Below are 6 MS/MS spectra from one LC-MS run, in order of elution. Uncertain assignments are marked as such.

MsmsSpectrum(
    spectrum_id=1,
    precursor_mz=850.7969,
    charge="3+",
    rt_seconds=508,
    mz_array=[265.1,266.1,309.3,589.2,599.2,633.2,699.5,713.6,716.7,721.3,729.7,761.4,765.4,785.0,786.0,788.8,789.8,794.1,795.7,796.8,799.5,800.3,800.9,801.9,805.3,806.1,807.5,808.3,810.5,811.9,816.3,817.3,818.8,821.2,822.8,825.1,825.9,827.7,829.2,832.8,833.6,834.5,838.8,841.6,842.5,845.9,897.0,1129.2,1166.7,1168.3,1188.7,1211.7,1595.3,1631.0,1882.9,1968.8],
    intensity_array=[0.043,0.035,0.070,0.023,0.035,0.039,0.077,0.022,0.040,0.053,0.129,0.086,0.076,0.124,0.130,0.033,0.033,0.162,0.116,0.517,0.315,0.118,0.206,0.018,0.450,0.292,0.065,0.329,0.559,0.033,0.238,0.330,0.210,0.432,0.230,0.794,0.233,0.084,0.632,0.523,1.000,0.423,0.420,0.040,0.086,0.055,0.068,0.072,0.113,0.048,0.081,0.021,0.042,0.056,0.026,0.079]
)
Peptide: none found

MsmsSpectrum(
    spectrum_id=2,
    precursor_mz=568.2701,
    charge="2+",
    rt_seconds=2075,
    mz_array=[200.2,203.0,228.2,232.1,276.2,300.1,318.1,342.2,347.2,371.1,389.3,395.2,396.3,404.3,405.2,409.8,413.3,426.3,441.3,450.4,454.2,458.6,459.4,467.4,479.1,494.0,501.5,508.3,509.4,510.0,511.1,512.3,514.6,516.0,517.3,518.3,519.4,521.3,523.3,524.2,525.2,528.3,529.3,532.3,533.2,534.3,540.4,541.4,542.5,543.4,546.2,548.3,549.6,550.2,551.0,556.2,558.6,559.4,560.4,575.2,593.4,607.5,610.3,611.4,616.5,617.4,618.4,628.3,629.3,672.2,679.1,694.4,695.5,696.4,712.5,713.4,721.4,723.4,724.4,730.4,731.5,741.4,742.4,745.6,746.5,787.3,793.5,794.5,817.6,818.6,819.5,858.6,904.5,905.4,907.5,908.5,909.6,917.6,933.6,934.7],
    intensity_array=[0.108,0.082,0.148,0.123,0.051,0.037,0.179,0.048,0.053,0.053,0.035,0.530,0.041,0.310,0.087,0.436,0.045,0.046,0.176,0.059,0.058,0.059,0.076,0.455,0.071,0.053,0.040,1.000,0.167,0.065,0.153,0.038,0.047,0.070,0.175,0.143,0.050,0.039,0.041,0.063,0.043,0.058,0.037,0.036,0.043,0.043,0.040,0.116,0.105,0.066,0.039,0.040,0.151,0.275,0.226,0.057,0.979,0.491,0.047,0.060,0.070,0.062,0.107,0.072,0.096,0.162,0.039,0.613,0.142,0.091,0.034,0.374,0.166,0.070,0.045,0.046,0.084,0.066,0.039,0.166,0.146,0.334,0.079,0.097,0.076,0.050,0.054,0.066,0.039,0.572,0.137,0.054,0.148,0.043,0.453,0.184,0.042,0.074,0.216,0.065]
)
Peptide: SDDPNVIYGR
Confidence: 95%
Alternatives: n/a
Mass error: -4.3 ppm | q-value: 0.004
Peak assignments:
m/z 203.0: b2
m/z 232.1: y2
m/z 300.1: b3-H2O
m/z 318.1: b3
m/z 395.2: y3
m/z 396.3: y3 iso1
m/z 409.8: y7^2
m/z 467.4: y8^2
m/z 508.3: y4
m/z 509.4: y4 iso1
m/z 529.3: b5
m/z 607.5: y5
m/z 610.3: b6-H2O
m/z 628.3: b6
m/z 629.3: b6 iso1
m/z 721.4: y6
m/z 723.4: b7-H2O
m/z 741.4: b7
m/z 742.4: b7 iso1
m/z 818.6: y7
m/z 819.5: y7 iso1
m/z 904.5: b8
m/z 905.4: b8 iso1
m/z 933.6: y8
m/z 934.7: y8 iso1

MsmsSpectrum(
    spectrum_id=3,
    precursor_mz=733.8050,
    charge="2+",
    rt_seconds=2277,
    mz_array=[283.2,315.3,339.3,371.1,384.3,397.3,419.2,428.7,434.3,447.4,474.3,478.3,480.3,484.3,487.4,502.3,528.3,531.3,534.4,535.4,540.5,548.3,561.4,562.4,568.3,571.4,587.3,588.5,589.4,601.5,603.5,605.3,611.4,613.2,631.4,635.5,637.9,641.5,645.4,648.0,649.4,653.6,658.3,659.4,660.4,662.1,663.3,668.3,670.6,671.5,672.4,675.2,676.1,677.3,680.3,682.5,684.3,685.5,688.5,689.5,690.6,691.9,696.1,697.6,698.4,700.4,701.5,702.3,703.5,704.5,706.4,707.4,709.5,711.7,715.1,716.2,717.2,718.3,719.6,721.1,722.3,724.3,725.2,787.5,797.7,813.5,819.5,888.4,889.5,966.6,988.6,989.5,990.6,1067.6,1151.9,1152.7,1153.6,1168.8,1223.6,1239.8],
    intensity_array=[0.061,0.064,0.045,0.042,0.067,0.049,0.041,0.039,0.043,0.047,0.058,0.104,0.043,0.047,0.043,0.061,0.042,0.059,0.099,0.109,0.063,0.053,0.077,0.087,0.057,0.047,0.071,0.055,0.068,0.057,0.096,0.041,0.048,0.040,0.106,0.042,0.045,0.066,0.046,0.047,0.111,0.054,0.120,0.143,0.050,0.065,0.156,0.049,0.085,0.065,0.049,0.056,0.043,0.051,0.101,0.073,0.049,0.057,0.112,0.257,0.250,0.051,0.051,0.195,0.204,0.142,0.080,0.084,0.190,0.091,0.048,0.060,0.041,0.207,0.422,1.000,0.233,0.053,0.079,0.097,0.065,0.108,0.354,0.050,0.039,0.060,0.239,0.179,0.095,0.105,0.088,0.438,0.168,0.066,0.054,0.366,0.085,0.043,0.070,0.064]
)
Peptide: DGAAYTYYDENGK
Confidence: 98%
Alternatives: n/a
Mass error: -2.9 ppm | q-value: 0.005
Peak assignments:
m/z 315.3: b4
m/z 447.4: y4
m/z 478.3: b5
m/z 561.4: b6-H2O
m/z 562.4: y5
m/z 603.5: y10-H2O^2
m/z 707.4: y6-H2O
m/z 724.3: b7-H2O
m/z 888.4: y7
m/z 889.5: y7 iso1
m/z 989.5: y8
m/z 990.6: y8 iso1
m/z 1152.7: y9
m/z 1153.6: y9 iso1
m/z 1223.6: y10

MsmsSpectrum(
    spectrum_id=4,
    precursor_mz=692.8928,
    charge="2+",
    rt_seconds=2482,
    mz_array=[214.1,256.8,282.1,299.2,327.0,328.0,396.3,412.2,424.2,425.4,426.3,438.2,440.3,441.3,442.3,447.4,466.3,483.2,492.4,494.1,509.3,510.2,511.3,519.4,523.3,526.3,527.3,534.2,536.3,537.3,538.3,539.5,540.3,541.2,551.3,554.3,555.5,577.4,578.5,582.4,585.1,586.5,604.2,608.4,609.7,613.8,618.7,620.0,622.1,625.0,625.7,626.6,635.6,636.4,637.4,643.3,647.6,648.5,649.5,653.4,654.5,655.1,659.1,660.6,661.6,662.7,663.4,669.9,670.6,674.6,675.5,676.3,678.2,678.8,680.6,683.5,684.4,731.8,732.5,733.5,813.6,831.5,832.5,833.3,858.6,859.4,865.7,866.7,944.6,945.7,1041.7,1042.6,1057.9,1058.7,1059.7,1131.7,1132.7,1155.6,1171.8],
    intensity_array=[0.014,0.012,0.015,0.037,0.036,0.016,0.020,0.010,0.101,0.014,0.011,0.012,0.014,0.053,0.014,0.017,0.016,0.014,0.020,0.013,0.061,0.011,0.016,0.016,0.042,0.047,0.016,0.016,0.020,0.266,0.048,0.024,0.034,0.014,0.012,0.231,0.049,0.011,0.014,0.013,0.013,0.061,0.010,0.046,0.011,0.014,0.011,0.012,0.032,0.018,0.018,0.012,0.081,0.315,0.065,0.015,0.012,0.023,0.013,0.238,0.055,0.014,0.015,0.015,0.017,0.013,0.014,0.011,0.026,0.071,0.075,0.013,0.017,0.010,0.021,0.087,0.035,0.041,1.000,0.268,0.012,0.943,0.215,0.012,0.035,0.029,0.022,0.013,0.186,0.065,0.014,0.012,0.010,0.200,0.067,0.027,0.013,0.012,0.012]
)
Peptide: unknown

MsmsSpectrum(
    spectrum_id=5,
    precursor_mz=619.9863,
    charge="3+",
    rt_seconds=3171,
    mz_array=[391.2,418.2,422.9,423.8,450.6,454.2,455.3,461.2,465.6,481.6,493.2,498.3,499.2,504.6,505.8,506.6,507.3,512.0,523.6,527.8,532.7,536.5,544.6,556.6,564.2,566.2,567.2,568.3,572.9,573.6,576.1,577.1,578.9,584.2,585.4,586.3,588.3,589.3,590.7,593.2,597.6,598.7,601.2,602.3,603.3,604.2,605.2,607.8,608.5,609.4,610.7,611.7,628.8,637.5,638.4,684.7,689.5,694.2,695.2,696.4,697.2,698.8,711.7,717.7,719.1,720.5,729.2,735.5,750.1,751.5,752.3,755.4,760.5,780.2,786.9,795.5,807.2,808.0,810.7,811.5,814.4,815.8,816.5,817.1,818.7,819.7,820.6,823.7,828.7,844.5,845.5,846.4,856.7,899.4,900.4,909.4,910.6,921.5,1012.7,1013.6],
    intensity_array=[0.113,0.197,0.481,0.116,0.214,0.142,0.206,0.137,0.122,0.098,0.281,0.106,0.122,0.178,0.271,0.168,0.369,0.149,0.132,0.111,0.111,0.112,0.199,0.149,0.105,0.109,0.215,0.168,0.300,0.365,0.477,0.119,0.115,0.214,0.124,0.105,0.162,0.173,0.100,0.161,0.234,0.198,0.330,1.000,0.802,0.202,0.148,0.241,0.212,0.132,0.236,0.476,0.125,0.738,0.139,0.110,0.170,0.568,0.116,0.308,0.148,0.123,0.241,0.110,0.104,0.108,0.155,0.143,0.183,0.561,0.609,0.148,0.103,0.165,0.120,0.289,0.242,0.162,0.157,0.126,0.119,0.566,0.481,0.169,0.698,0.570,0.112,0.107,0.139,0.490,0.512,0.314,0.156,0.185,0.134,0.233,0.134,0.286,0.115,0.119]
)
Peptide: QVEDIEVNLELDKEGK
Confidence: 99%
Alternatives: n/a
Mass error: +0.2 ppm | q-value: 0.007
Peak assignments:
m/z 461.2: y4
m/z 572.9: y10^2
m/z 576.1: y5
m/z 577.1: y5 iso1
m/z 637.5: y11^2
m/z 694.2: y12^2
m/z 751.5: y13^2
m/z 815.8: y14^2
m/z 856.7: b15^2 or y15-H2O^2

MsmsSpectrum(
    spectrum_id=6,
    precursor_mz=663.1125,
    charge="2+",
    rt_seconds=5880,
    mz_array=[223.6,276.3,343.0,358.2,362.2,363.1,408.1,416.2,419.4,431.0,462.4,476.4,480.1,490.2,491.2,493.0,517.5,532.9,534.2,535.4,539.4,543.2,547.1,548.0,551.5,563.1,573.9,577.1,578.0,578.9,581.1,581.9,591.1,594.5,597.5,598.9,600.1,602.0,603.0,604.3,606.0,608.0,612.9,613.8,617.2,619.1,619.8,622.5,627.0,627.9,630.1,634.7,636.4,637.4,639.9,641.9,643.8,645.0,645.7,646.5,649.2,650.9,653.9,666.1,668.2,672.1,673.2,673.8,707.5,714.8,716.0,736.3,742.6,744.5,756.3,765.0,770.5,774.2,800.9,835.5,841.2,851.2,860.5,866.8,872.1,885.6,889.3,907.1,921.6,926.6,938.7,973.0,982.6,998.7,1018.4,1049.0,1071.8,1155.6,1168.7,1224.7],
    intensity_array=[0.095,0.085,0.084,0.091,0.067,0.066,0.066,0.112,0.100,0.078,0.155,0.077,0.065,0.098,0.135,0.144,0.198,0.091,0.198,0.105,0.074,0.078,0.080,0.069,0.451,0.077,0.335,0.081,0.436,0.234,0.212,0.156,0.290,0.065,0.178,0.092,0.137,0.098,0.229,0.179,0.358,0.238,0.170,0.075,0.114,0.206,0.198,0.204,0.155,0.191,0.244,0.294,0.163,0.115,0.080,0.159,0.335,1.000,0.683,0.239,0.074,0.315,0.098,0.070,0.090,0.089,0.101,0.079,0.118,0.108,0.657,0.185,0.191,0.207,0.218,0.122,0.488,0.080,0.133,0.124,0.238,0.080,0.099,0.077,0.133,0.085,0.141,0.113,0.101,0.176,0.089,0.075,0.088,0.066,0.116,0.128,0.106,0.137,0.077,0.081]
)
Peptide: unassigned

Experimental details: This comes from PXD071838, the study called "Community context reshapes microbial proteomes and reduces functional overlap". Seven gut bacterial species were grown in YCFA medium with wheat straw fiber or fructose as single cultures, pairwise cultures and four-member consortia to test how community partners reshape each species' proteome. Cell pellets and culture supernatants were profiled by GeLC-MS/MS or fractionated shotgun proteomics. Pellets sonicated, supernatant proteins enriched with StrataClean beads; SDS-PAGE lanes cut and in-gel digested (pairwise pellets: S-Trap plus basic pH RP fractionation). C18 nanoLC 100 min gradient, CID on LTQ Orbitrap, Orbitrap Velos Pro or Orbitrap Elite. Proteins were subjected to digestion with trypsin. Method used for fragmentation: CID. Fragment m/z values are accurate only to about 0.5.